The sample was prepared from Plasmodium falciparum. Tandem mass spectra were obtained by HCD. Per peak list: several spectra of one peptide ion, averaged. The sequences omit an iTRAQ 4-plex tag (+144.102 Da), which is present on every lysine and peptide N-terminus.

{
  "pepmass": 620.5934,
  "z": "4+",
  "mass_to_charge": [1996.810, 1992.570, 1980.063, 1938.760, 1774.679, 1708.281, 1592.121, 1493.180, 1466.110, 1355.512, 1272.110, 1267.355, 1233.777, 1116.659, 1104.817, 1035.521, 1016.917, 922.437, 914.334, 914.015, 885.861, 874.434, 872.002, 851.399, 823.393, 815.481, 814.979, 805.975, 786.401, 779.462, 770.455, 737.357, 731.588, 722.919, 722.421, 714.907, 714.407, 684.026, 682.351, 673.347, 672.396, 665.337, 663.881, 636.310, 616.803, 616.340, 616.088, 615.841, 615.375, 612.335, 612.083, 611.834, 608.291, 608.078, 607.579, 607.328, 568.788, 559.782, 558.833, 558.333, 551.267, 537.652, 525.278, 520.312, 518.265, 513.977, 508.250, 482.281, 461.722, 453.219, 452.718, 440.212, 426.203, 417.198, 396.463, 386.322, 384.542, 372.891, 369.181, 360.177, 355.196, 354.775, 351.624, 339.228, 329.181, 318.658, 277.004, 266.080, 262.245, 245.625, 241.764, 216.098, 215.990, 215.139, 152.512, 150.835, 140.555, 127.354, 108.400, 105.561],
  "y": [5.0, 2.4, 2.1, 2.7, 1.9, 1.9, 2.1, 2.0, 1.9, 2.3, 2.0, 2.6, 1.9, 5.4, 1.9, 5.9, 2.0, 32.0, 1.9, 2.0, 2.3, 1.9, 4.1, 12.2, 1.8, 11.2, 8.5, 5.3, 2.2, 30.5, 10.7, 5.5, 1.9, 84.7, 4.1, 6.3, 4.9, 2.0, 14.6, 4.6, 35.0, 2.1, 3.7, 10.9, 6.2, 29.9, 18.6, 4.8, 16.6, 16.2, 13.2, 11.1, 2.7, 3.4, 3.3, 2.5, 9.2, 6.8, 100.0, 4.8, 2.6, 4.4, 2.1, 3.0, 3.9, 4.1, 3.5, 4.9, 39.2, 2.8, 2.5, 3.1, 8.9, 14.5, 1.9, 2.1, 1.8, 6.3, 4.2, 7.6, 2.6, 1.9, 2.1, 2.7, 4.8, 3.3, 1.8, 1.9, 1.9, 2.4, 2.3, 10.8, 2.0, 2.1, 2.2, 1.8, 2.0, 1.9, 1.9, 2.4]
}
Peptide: DFTQTNALTNLPNLDNKK [99%]
Elemental formula: C100[13C]9H179N28[15N]3O34
Theoretical neutral mass: 2478.3444 Da
Explained intensity: 62%
Bonds covered: 10 of 17
From protein: High molecular weight rhoptry protein 2 (RhopH2, C0H571)
Position in protein: 477-494
Residues the ladder does not order: D1-T3, P12-D15, N16-K18
What each peak is:
558.83: y7^2
722.92: y10^2
672.40: y9^2
922.44: b7
779.46: y11^2
616.34: precursor-NH3^4
616.09: precursor-H2O^4
615.38: y8^2
851.40: b6
815.48: y12^2 iso1
636.31: b4
216.10: internal-TN
770.46: y11-H2O^2
814.98: y12^2
714.91: y10-NH3^2 iso1
372.89: y7^3
1035.52: b8
737.36: b5
1116.66: y7
805.98: y12-H2O^2
714.41: y10-NH3^2
482.28: y10^3
329.18: internal-LTN
872.00: y13^2
663.88: y9-NH3^2
508.25: b3
440.21: internal-PNLD
339.23: y3^2
215.14: internal-LT
914.02: y14-NH3^2
823.39: a6